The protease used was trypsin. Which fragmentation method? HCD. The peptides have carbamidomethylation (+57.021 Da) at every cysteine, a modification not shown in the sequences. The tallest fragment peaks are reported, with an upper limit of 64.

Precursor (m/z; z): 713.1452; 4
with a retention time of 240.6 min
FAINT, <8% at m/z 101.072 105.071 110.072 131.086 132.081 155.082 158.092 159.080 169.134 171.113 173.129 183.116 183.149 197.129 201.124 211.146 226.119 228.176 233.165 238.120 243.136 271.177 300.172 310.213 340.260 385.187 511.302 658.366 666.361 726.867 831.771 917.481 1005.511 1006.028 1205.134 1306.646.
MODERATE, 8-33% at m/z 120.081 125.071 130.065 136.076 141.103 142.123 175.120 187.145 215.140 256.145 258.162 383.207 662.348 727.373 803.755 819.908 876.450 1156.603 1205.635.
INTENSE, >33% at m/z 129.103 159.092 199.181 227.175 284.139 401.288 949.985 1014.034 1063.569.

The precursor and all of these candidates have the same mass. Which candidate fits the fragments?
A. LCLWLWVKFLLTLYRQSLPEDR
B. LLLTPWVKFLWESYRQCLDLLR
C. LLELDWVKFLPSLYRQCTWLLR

B
b and y ions that find a matching peak: 1 for A, 15 for B and 3 for C.

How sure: near certain, 99%
Assignments: [(199.181, "a2"), (284.139, "internal-PW"), (1014.034, "y15^2+"), (949.985, "y14^2+"), (227.175, "b2"), (159.092, "imm. W"), (401.288, "y3"), (1063.569, "y16^2+"), (175.120, "y1"), (256.145, "internal-PW-28"), (819.908, "y12^2+"), (120.081, "imm. F"), (876.450, "y13^2+"), (662.348, "y10^2+"), (1205.635, "y18^2+ isotope"), (136.076, "imm. Y"), (215.140, "internal-LT"), (383.207, "internal-PWV"), (1156.603, "y17^2+"), (187.145, "internal-LT-28"), (803.755, "y18^3+"), (727.373, "y11^2+ isotope"), (1205.134, "y18^2+"), (385.187, "internal-TPW"), (1005.511, "y15-17^2+"), (726.867, "y11^2+"), (917.481, "y7"), (197.129, "internal-LT-18"), (101.072, "imm. Q"), (300.172, "internal-LW"), (1306.646, "y10-17"), (511.302, "internal-PWVK"), (340.260, "b3"), (158.092, "y1-17"), (271.177, "y2-17")]